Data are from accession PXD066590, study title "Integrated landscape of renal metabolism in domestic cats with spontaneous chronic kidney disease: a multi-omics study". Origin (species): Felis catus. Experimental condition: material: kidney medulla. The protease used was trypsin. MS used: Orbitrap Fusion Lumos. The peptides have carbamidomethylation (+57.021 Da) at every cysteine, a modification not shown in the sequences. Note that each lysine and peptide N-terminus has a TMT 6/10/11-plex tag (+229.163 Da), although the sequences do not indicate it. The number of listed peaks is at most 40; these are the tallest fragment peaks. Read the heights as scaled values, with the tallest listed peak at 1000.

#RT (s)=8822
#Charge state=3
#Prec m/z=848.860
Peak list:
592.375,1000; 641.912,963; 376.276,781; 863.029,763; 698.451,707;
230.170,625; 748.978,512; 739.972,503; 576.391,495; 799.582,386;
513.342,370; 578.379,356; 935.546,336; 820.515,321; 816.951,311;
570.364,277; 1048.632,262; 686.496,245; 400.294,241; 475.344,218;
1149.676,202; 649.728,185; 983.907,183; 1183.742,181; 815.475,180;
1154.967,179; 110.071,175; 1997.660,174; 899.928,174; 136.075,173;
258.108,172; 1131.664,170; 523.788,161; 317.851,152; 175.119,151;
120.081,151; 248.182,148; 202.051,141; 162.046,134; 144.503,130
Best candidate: VKIPEGTVLTLDMLTVK
Match confidence: 99%
Molecular formula: C108[13C]12H209N22[15N]3O31S
Cleavages seen: 12 of 16
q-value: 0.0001
Protein match: AFP-like domain-containing protein (NANS, A0ABI7WSV0)
Residues: 299-315
Taxon: Felis catus
Labelled peaks: {"tag ion": 230.170, "y1": 376.276, "b3 2+": 400.294, "y2": 475.344, "b5 2+": 513.342, "y3": 576.391, "b7 2+": 592.375, "b8 2+": 641.912, "b2": 686.496, "b9 2+": 698.451, "b10-H2O 2+": 739.972, "b10 2+": 748.978, "b3": 799.582, "y5": 820.515, "b12 2+": 863.029, "y6": 935.546, "y7": 1048.632, "y8-H2O": 1131.664, "y8": 1149.676, "b7": 1183.742}